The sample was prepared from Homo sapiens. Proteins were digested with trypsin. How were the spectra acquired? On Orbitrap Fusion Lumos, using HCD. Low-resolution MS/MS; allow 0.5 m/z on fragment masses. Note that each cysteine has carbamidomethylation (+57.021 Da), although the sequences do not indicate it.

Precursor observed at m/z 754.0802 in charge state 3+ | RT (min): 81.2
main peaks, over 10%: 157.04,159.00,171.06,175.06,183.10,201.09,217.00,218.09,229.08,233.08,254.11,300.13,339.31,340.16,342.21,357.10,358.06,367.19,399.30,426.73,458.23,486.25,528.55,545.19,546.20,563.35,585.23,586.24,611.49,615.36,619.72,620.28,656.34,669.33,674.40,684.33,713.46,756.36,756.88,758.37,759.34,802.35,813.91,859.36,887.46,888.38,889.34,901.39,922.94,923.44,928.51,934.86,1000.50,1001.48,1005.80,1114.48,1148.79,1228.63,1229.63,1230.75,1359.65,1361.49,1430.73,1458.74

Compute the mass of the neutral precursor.
Mass (neutral) 2259.219 Da, computed as (m/z − 1.00728) × 3.

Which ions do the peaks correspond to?
ion	m/z
y2-NH3+	201.09
b3++	217.00
y2+	218.09
y3-NH3+	300.13
y5+	545.19
b4+	546.20
y6-H2O+	656.34
y6+	674.40
b6+	758.37
b6+ isotope	759.34
y7+	802.35
b7+	887.46
b7+ isotope	888.38
y8+	901.39
b15++	922.94
b8+	1000.50
b8+ isotope	1001.48
b10+	1228.63
b11+	1359.65
b12+	1458.74

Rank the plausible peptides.
YLRIPDEIIDMVKEEVVAK
How sure: high

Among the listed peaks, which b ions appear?
b3, b4, b6, b7, b8, b10, b11, b12 and b15.

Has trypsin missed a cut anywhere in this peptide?
Total missed: 2 (after R3 and K13).